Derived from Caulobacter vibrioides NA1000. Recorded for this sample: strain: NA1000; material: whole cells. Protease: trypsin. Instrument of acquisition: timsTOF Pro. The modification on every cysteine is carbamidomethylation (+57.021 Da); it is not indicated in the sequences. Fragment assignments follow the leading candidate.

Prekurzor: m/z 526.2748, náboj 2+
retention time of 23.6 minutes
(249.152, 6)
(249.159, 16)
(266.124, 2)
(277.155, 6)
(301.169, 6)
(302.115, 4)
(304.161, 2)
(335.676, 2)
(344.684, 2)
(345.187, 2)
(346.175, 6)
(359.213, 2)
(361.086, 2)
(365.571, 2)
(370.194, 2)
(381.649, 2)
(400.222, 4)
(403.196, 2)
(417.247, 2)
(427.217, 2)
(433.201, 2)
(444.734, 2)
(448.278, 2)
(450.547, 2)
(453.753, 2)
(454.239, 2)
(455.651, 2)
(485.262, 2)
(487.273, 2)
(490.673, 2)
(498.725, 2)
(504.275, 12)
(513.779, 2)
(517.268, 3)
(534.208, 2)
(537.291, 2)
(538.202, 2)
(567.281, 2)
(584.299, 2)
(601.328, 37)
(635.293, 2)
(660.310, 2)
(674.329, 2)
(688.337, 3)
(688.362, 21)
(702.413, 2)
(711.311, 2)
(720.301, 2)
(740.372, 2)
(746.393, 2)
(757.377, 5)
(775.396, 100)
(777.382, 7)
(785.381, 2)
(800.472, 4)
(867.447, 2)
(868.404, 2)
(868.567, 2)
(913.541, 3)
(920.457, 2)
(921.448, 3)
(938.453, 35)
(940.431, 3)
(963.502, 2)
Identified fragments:
a2	249.16
b2	277.16
y5²⁺	301.17
y2	304.16
y6-H2O²⁺	335.68
y6²⁺	344.68
b3-H2O	346.18
y3-NH3	400.22
y3	417.25
int PSIE	427.22
b4-H2O	433.20
y4	504.28
precursor-H2O²⁺	517.27
y5-NH3	584.30
y5	601.33
b6	635.29
y6	688.36
y7-H2O	757.38
y7	775.40
y8-H2O	920.46
y8	938.45
Possible identities:
#1 LYSSPSIER - very high
Precursor error: +0.4 ppm; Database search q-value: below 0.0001; From protein: histidine kinase (CCNA_02587, A0A0H3CAX2); Order not shown by the fragments: E8-R9